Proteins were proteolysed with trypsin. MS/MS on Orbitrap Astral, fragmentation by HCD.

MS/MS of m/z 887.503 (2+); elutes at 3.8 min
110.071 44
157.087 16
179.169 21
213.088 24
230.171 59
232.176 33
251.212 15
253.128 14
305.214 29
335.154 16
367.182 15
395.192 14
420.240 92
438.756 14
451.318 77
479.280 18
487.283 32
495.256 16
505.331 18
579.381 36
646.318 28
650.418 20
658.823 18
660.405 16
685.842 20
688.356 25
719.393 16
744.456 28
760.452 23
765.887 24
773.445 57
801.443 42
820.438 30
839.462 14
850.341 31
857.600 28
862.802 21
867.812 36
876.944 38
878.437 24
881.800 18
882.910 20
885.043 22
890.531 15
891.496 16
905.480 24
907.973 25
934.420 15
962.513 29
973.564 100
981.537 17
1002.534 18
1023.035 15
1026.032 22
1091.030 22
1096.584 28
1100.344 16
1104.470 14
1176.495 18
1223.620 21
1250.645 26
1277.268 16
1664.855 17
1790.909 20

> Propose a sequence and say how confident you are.
[+304.2071]-DPNGLPPEAQK[+304.2071]
Reliability: almost certain

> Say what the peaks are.
cleaved tag (305.214), int PPEA (395.192), b1 (420.240), y5^2+ (438.756), y1 (451.318), y6^2+ (487.283), y2 (579.381), y3 (650.418), b4 (688.356), a5 (773.445), b5 (801.443), y6 (973.564)

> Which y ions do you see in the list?
y1, y2, y3, y5 and y6.

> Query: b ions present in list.
b1, b4 and b5.

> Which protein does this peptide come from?
Retinol-binding protein 4 (RBP4, P02753), residues 158 to 168.